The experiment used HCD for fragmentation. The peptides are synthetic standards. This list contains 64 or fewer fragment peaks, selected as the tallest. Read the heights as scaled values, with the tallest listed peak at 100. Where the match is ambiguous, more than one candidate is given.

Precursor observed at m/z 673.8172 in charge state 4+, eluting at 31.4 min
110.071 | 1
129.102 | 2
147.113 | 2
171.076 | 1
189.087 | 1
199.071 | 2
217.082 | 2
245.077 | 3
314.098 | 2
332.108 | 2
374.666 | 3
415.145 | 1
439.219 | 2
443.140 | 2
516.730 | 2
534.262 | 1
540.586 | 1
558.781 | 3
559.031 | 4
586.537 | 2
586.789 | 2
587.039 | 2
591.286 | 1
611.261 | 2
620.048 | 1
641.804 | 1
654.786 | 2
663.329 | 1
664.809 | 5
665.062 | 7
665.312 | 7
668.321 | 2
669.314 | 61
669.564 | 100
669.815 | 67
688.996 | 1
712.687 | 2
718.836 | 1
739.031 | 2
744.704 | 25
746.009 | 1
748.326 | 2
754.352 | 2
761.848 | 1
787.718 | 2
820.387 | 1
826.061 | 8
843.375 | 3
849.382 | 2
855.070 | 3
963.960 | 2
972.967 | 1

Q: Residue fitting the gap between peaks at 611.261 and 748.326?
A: The two peaks differ by 137.065; this matches histidine (H), residue mass 137.059.

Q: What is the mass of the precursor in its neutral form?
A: The m/z less the proton mass (1.00728), all multiplied by 4, is 2691.240 Da.

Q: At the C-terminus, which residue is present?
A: Lysine, written K.

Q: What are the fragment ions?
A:
* 147.11 = y1
* 439.22 = y3
* 611.26 = y5
* 748.33 = y6
* 374.67 = y6++
* 516.73 = y8++
* 654.79 = y10++
* 718.84 = y11++
* 754.35 = y12++
* 663.33 = y16+++
* 744.70 = y18+++
* 787.72 = y19+++
* 826.06 = y20+++
* 855.07 = y21+++
* 217.08 = b2
* 332.11 = b3
* 972.97 = b16++
* 849.38 = b21+++
* 129.10 = y1-H2O
* 199.07 = b2-H2O
* 314.10 = b3-H2O
* 443.14 = b4-H2O
* 963.96 = b16-H2O++
* 189.09 = a2
* 669.31 = precursor-H2O++++
* 669.56 = precursor-NH3++++
* 245.08 = internal DE
* 110.07 = immonium H
* 669.82 = precursor-NH3++++ isotope

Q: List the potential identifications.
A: ESDEPFRPVQAKFEFHHGDYEK
Confidence: 99%

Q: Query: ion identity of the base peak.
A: m/z 669.564 = precursor-NH3++++; the whole peptide after loss of ammonia.

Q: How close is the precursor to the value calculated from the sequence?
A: Compared with the calculated m/z (673.8161), the error amounts to +1.6 ppm.

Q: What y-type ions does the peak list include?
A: y1, y3, y5, y6, y8, y10, y11, y12, y16, y18, y19, y20 and y21.